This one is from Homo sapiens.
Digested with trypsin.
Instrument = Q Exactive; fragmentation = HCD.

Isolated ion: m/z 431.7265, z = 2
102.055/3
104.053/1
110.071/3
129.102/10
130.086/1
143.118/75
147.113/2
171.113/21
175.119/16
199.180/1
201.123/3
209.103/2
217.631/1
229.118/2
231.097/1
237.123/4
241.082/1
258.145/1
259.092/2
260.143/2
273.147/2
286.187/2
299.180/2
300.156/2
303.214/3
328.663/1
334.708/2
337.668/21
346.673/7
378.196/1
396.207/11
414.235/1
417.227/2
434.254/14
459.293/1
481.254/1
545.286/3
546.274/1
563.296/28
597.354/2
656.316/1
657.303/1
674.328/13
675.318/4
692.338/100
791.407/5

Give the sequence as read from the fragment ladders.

The precursor ion at m/z 431.7265 carries charge 2+, so its neutral mass is 861.438 Da.

y series from the C-terminal end, starting value H2O + H+ (19.018):
y1 175.119: +156.101 = R
y2 303.214: +128.095 = K
y3 434.254: +131.040 = M
y4 563.296: +129.042 = E
y5 692.338: +129.042 = E
y6 791.407: +99.069 = V
The gap from the last y ion to the whole peptide (MH+) is 71.04, which corresponds to A

From a start of one proton (1.007), the b ions read from the N-terminal end:
b2 171.113: +170.106 = perhaps A + V, or G + L/I (order unknown)
b3 300.156: +129.043 = E

Record: peptide AVEEMKR, matched; mass 861.438 Da, calculated.

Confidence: 99%
Fragment annotation: 175.119 y_1+, 303.214 y_2+, 434.254 y_3+, 563.296 y_4+, 692.338 y_5+, 346.673 y_5++, 791.407 y_6+, 396.207 y_6++, 171.113 b_2+, 300.156 b_3+, 286.187 y_2-NH3+, 417.227 y_3-NH3+, 545.286 y_4-H2O+, 546.274 y_4-NH3+, 273.147 y_4-H2O++, 674.328 y_5-H2O+, 675.318 y_5-NH3+, 337.668 y_5-H2O++, 143.118 a_2+, 201.123 internal VE-CO, 229.118 internal VE, 231.097 internal EE-CO, 241.082 internal EE-H2O, 259.092 internal EE, 260.143 internal MK, 102.055 immonium E, 104.053 immonium M